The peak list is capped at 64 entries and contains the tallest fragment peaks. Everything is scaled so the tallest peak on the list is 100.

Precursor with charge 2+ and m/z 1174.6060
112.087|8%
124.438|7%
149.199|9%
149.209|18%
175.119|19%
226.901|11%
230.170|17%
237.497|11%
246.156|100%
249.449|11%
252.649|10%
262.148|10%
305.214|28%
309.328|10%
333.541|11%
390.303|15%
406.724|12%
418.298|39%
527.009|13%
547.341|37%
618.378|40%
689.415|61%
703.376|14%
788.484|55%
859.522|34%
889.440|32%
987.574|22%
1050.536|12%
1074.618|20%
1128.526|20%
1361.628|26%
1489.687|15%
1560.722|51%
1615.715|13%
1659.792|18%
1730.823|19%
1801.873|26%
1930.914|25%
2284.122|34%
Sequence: [+304.2071]-LEAAVAQSEQQGEAALSDAR (prob. 99%)
Modified residues: a TMTpro tag on the N-terminus; Precursor error: +1.5 ppm; Intensity explained: 78%; Bond coverage: 12 of 19; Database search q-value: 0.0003; Precursor neutral mass: 2347.197 Da; Stretches of unproven order: E9-Q11, G12-E13, A14-D18
Fragment ions:
- 112.087: imm(R-NH3)
- 175.119: y1
- 246.156: y2
- 305.214: cleaved tag
- 390.303: a1
- 418.298: b1
- 547.341: b2
- 618.378: b3
- 689.415: b4
- 703.376: y7
- 788.484: b5
- 859.522: b6
- 889.440: y9
- 987.574: b7
- 1074.618: b8
- 1128.526: y11-NH3
- 1361.628: y13
- 1489.687: y14
- 1560.722: y15
- 1659.792: y16
- 1730.823: y17
- 1801.873: y18
- 1930.914: y19

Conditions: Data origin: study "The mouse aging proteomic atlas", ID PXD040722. The sample originates from Mus musculus. The sample: strain: C57BL/6J; genotype: wild type; mixed in run: ages 6, 15, 24 and 30 months. Enzyme used for proteolysis: trypsin. Instrument for these spectra: Orbitrap Fusion Lumos.